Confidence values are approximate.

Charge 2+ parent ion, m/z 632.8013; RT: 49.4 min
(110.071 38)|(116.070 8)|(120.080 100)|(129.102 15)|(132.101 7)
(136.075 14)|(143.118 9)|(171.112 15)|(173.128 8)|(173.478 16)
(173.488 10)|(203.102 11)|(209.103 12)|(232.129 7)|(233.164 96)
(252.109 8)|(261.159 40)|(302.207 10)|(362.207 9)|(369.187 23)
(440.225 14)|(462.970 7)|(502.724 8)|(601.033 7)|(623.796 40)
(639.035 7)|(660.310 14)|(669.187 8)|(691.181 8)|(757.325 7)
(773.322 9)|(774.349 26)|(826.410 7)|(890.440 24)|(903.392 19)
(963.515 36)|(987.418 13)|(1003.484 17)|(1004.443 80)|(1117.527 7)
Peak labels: 232.129 y2 | 369.187 y3 | 440.225 y4 | 660.310 y6 | 774.349 y7 | 903.392 y8 | 1004.443 y9 | 502.724 y9 2+ | 1117.527 y10 | 261.159 b2 | 362.207 b3 | 757.325 y7-NH3 | 987.418 y9-NH3 | 233.164 a2 | 623.796 prec-H2O 2+ | 209.103 internal-AH | 252.109 internal-HN | 110.071 immonium H | 120.080 immonium F | 136.075 immonium Y
Rank 1: FLTENGYAHNV
Posterior probability: 99%
Not ruled out: none found
Modifications: none
Chemical formula: C57H81N15O18
Calculated mass: 1263.5884 Da
Matched intensity: 71%
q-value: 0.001
Protein match: Kinetochore protein NDC80 homolog (NDC80, O14777)
Taxon: Homo sapiens
Measured neutral mass: 1263.588 Da

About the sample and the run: The specimen is from Homo sapiens. Conditions of this sample: run type: fraction series; strain: SK-N-MC expressing HLA-A*02:01; material: cells; health: Ewing sarcoma; treatment: interferon gamma; dose: 100 IU/mL; time: 24 h; extract: HLA class I peptides (bb7.2 immunoprecipitation); fraction: 6. Peptides analyzed as is, no protease digest. Setup: Orbitrap Fusion, HCD.